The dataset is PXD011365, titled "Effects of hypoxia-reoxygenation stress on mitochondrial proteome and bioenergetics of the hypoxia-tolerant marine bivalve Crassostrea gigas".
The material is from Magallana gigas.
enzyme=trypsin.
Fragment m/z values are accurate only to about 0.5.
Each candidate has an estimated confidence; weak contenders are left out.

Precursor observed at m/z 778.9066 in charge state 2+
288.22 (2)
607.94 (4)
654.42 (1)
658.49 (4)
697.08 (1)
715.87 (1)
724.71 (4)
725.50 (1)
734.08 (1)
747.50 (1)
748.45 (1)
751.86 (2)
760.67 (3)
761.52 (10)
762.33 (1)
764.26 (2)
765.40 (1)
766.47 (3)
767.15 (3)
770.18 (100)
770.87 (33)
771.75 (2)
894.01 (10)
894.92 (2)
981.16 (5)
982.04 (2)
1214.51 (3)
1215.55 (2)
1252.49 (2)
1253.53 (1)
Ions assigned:
- 288.22: y2
- 607.94: y10^2
- 658.49: y11^2
- 764.26: y6
- 765.40: y6 13C
- 770.18: precursor-H2O^2
- 770.87: precursor-NH3^2
- 1214.51: y10
- 1215.55: y10 13C
Assignment: QLTPSHEYIAELR
Certainty: strong
Theoretical neutral mass: 1555.7995 Da | Explained intensity: 72% | Cleavages seen: 4 of 12 | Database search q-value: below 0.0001 | Taxon: Magallana gigas | Measured neutral mass: 1555.799 Da | Stretches of unproven order: Q1-L2, P4-E7, Y8-E11, L12-R13